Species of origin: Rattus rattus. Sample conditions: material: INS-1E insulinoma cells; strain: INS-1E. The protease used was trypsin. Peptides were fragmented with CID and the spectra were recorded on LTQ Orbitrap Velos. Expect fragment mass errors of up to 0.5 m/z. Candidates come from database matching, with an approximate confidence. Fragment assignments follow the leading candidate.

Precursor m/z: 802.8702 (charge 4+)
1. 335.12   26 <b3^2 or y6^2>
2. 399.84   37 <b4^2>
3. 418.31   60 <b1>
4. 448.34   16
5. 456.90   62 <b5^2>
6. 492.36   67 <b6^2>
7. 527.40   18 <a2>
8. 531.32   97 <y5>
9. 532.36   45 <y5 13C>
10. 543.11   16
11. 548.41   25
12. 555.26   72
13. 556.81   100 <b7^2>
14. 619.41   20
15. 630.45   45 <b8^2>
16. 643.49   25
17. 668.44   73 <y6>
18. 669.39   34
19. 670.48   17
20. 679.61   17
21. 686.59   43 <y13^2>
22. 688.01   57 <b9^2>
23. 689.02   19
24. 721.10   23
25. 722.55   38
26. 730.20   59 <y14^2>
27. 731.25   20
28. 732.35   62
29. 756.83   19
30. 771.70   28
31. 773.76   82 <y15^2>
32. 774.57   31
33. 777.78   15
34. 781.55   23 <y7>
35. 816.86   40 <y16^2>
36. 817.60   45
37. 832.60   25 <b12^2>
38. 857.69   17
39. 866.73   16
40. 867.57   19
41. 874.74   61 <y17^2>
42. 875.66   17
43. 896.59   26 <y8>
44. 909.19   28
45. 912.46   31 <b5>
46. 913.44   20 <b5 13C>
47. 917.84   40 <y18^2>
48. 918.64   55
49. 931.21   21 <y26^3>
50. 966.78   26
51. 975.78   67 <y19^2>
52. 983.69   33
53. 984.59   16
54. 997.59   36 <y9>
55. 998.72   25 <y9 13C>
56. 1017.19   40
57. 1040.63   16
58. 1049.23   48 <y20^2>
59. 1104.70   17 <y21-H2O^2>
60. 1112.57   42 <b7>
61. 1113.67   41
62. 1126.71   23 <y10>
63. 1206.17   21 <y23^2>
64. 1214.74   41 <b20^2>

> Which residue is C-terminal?
Residue: valine (V).

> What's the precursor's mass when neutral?
It comes to 3207.452 Da, via (m/z − 1.00728) × 4.

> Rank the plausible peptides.
(itraq8)-LHNENAEM(ox)DSDSSSSGTETDLHGSLRV
Conf.: 99%

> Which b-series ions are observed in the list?
b1, b4, b5, b6, b7, b8, b9, b12 and b20.

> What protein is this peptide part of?
Ubiquitin-conjugating enzyme E2 Z (Ube2z, Q3B7D1, Rattus norvegicus), residues 330 to 356.

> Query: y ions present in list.
y5, y6, y7, y8, y9, y10, y13, y14, y15, y16, y17, y18, y19, y20, y23 and y26.

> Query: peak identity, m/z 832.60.
The peak at m/z 832.60 is assigned to b12^2, which represents the first 12 residues (LHNENAEMDSDS), charge 2+.